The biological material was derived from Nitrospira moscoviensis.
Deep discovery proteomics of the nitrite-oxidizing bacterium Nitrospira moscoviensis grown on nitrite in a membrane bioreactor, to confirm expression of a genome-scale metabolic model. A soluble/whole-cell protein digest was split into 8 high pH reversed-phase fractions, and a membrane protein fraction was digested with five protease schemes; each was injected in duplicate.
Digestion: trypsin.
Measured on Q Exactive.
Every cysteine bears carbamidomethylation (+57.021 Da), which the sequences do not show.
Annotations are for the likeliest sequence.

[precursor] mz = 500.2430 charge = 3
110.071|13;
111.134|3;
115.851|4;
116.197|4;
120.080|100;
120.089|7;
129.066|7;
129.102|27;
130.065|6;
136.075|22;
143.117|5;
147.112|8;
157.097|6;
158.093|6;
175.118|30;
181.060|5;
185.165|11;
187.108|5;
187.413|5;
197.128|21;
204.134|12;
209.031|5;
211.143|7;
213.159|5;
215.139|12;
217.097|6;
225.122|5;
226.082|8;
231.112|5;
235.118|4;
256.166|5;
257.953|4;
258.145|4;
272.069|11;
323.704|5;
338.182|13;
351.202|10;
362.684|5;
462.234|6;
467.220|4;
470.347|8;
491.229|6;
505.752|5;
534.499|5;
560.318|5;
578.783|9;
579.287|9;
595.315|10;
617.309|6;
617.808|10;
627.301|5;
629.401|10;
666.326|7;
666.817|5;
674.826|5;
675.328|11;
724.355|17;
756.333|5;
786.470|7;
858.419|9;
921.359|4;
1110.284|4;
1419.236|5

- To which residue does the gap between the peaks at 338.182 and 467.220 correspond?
  The observed gap, 129.038, agrees with the residue mass of glutamate (E), 129.043.

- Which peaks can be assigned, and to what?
  175.118 y1 +R; 338.182 y2 +Y; 467.220 y3 +E; 595.315 y4 +K; 724.355 y5 +E; 362.684 y5(2+); 578.783 y9(2+); 158.093 y1-NH3; 226.082 b2-H2O; 120.080 Imm-F; 136.075 Imm-Y; 579.287 y9(2+)+i

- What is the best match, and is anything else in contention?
  1. QDVFDGIEKEYR, 99%

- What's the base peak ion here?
  Identity of m/z 120.080: Imm-F - the immonium ion of phenylalanine.